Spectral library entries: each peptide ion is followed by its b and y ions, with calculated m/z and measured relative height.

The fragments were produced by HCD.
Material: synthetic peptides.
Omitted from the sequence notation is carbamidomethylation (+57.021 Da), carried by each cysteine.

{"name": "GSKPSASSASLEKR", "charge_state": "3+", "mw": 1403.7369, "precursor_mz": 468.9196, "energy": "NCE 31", "moz": [145.0608,152.1106,175.1190,216.6319,264.6425,273.1557,273.1739,303.2139,316.6899,351.6745,352.2085,370.2085,395.7245,430.7090,432.2565,439.2405,457.2405,474.7591,518.2751,528.2776,545.3406,566.8015,615.3097,630.8489,632.3726,702.3417,703.4097,773.3788,790.4418,860.4108,877.4738,948.5109,1035.5430,1102.5375,1132.5957], "relInt": [0.02,0.01,0.07,0.01,0.01,0.01,0.03,0.15,0.09,0.01,0.05,0.01,0.05,0.01,0.15,0.05,0.04,0.05,0.12,0.05,0.13,1.00,0.04,0.04,0.34,0.07,0.12,0.03,0.12,0.02,0.11,0.10,0.13,0.01,0.01], "ann": ["b2","y2++","y1","y3++","b6++","b3","y4++","y2","y5++","b8++","y6++","b4","y7++","b10++","y3","y8++","b5","y9++","y10++","b6","y4","y11++","b7","y12++","y5","b8","y6","b9","y7","b10","y8","y9","y10","b12","y11"]}

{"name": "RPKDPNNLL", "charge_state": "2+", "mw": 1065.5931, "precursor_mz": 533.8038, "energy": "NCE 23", "moz": [132.1019,245.1860,254.1611,354.6930,359.2289,382.2561,411.7145,468.2565,497.2831,570.3246,685.3515,708.3787,813.4465,822.4217,910.4993,935.5057], "relInt": [0.01,0.06,0.10,0.04,0.01,0.04,0.12,1.00,0.18,0.12,0.01,0.05,0.05,0.07,0.02,0.02], "ann": ["y1","y2","b2","b6++","y3","b3","b7++","b8++","b4","y5","y6","b6","y7","b7","y8","b8"]}

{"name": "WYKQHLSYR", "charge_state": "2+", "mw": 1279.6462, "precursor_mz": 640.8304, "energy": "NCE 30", "moz": [175.1190,338.1823,350.1499,425.2143,466.2591,538.2984,547.7907,606.3035,675.3573,803.4158,856.4464,931.5108,943.4785,1094.5741,1106.5417], "relInt": [0.17,0.11,0.15,0.22,0.73,0.37,0.55,0.19,0.88,1.00,0.04,0.88,0.02,0.19,0.03], "ann": ["y1","y2","b2","y3","y7++","y4","y8++","b4","y5","y6","b6","y7","b7","y8","b8"]}

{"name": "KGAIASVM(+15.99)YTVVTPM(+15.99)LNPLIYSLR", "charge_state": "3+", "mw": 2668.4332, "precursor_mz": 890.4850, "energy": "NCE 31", "moz": [175.1190,288.2030,370.2449,375.2350,387.7126,431.2633,441.2820,469.2442,519.7681,528.3140,538.2984,569.3022,618.8365,627.3824,651.3824,666.8708,669.3603,717.3947,717.8867,774.4178,861.5193,937.4811,975.5622,1038.5288,1088.6462,1137.5973,1235.6816,1236.6656,1332.7344,1337.7134,1433.7821,1532.8505], "relInt": [0.19,0.05,0.15,0.08,0.12,0.06,0.11,0.09,0.28,0.07,0.38,0.13,0.05,0.21,0.15,0.86,0.23,0.14,0.16,0.25,1.00,0.18,0.41,0.27,0.26,0.40,0.09,0.27,0.89,0.26,0.17,0.05], "ann": ["y1","y2","b4","y3","b8++","y7++","b5","b9++","b10++","b6","y4","b11++","b12++","b7","y5","y11++","b13++","y12++","b14++","b8","y7","b9","y8","b10","y9","b11","y10","b12","y11","b13","y12","y13"]}

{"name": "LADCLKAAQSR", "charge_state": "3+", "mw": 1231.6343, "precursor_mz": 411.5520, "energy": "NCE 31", "moz": [175.1190,185.1284,330.6930,387.2350,390.2096,460.1860,461.2467,467.2504,524.7639,532.2838,560.2824,660.3787,773.4628,933.4935], "relInt": [0.09,0.09,0.05,0.04,0.08,0.03,0.16,0.30,0.51,0.50,1.00,0.37,0.14,0.03], "ann": ["y1","b2","y6++","y7++","y3","b4","y4","y8++","y9++","y5","y10++","y6","y7","y8"]}

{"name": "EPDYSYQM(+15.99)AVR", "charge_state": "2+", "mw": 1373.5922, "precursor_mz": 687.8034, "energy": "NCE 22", "moz": [175.1190,227.1026,274.1874,310.6629,342.1296,345.2245,392.1945,435.7105,492.2599,505.1929,517.2422,574.7557,592.2249,620.3185,623.2820,755.2883,783.3818,870.4138,883.3469,1033.4772,1101.4193,1148.5040,1200.4878], "relInt": [0.60,0.02,0.21,0.01,0.02,0.29,0.03,0.05,0.40,0.04,0.19,0.13,0.02,0.70,0.13,0.01,0.75,1.00,0.01,0.08,0.01,0.09,0.01], "ann": ["y1","b2","y2","y5++","b3","y3","y6++","y7++","y4","b4","y8++","y9++","b5","y5","y10++","b6","y6","y7","b7","y8","b9","y9","b10"]}